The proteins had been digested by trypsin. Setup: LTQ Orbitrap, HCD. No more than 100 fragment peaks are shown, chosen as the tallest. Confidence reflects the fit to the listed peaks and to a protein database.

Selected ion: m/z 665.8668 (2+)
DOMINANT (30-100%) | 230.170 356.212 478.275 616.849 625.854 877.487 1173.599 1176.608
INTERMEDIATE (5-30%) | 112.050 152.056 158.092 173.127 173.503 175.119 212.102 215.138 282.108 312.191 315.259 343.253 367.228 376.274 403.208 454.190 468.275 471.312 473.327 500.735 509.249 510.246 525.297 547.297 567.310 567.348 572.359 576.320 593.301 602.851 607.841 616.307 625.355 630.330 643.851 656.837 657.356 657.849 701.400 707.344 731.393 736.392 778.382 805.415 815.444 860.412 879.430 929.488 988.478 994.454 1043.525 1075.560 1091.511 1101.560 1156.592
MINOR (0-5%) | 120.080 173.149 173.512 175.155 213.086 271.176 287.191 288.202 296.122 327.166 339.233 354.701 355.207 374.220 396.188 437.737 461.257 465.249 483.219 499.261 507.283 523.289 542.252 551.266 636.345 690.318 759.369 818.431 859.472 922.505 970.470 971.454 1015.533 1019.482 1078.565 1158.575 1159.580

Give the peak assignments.
intact tag = 230.170; y1+ = 175.119; y8+ = 988.478; b1+ = 343.253; b4+ = 701.400; b2+ = 471.312; b7+ = 1043.525; y5+ = 630.330; y7+ = 860.412; a1+ = 315.259; prec-NH3++ = 657.356; b5+ = 815.444; b6+ = 929.488; b3+ = 572.359; y1-NH3+ = 158.092; y2-NH3+ = 271.176; y8-NH3+ = 971.454; y8-H2O+ = 970.470; y6+ = 759.369; y2+ = 288.202; y4-NH3+ = 499.261; a7+ = 1015.533

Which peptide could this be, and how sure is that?
[TMT6plex]-LQTENNNLR
Estimated probability: 0.99

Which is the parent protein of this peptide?
Kinesin-like protein KIF21A (KIF21A, Q7Z4S6), residues 428 to 436.

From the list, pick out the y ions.
y1, y2, y5, y6, y7 and y8.